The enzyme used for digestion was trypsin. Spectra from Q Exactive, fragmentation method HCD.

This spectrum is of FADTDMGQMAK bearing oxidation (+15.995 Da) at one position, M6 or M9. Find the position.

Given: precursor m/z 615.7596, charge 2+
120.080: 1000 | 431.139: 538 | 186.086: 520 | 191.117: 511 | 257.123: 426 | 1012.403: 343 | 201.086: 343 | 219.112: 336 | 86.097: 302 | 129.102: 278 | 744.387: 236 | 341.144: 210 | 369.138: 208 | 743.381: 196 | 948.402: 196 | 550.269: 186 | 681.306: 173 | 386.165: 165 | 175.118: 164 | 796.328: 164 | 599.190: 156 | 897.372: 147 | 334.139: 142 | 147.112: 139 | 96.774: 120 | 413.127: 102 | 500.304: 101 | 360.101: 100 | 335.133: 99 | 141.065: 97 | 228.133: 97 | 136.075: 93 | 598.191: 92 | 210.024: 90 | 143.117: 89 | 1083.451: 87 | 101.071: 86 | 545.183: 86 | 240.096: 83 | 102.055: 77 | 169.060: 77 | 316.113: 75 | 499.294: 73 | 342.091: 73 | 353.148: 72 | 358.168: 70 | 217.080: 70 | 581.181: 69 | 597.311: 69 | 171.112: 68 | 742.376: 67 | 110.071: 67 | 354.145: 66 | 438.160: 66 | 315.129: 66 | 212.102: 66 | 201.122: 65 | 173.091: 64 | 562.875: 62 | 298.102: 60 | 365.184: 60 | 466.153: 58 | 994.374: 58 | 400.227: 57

Position of the modification: M9. Written out: FADTDMGQM(ox)AK. M9 accounts for y3 at 365.184 and y5 at 550.269, which M6 cannot do.

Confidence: confident
Peak labels: 147.112 -> y1, 365.184 -> y3, 550.269 -> y5, 681.306 -> y6, 796.328 -> y7, 897.372 -> y8, 1012.403 -> y9, 1083.451 -> y10, 219.112 -> b2, 334.139 -> b3, 129.102 -> y1-H2O, 201.122 -> y2-NH3, 948.402 -> y9-CH4SO, 191.117 -> a2, 101.071 -> Imm-Q, 120.080 -> Imm-F